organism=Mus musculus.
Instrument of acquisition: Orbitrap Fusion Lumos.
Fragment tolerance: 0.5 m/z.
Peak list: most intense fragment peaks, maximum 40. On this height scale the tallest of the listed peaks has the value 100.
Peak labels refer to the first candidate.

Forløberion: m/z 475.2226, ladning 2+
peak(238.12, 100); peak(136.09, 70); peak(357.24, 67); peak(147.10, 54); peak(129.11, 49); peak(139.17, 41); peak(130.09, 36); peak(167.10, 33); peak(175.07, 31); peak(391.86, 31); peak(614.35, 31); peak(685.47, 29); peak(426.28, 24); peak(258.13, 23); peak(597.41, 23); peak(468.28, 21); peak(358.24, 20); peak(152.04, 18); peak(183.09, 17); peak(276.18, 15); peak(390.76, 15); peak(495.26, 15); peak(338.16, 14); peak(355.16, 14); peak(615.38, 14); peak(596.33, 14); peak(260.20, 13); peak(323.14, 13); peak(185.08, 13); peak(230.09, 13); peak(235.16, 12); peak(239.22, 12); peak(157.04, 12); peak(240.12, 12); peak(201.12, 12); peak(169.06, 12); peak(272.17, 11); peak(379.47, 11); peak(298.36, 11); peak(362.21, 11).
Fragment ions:
129.11,y1-H2O
147.10,y1
167.10,b2-H3PO4
238.12,b3-H3PO4
260.20,y2
357.24,y3
358.24,y3 13C
391.86,y7++
426.28,p-H3PO4++
468.28,y4-H2O
495.26,b5-H3PO4
596.33,y5-H2O
614.35,y5
615.38,y5 13C
685.47,y6
Proposed peptide: S(+79.97)PAQEPLK
Certainty: confident, 99%
Error: -1.2 ppm
Protein: C-Jun-amino-terminal kinase-interacting protein 2 (Mapk8ip2, Q9ERE9)
Species: Mus musculus
Order not shown by the fragments: Q4-E5